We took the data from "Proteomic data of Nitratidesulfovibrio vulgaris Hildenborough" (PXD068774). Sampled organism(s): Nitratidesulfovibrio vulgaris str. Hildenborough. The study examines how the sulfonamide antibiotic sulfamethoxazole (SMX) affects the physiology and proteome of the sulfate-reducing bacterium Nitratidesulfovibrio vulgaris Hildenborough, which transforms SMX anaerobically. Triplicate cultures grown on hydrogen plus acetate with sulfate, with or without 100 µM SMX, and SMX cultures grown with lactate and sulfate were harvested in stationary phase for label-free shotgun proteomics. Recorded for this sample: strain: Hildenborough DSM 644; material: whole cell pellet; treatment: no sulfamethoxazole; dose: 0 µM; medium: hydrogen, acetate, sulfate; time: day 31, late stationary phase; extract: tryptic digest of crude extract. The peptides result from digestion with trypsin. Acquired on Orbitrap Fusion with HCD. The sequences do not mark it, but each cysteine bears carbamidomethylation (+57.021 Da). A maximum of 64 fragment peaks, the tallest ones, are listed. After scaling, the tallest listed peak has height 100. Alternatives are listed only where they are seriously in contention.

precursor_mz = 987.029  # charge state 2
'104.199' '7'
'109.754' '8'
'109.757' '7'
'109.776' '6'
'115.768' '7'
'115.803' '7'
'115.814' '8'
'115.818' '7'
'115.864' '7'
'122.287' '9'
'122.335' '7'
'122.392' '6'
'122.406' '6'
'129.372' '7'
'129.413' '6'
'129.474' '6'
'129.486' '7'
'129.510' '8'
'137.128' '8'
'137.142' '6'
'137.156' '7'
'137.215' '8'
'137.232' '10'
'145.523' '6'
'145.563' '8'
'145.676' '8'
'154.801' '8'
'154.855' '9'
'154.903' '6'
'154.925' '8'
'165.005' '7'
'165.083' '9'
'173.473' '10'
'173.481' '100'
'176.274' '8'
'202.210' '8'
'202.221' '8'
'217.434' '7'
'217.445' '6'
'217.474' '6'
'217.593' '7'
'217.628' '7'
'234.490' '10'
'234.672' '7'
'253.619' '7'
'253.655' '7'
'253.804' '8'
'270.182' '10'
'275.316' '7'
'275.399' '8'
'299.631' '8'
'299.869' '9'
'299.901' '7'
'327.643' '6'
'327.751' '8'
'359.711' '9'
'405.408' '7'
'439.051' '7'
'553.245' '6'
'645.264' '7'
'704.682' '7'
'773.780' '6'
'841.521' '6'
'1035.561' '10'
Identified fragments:
1035.561  y9
270.182  b3
Candidate: VIGVGGGGGNAVQNMITSTLK
Probability correct: 0.60
Neutral mass: 1972.043 Da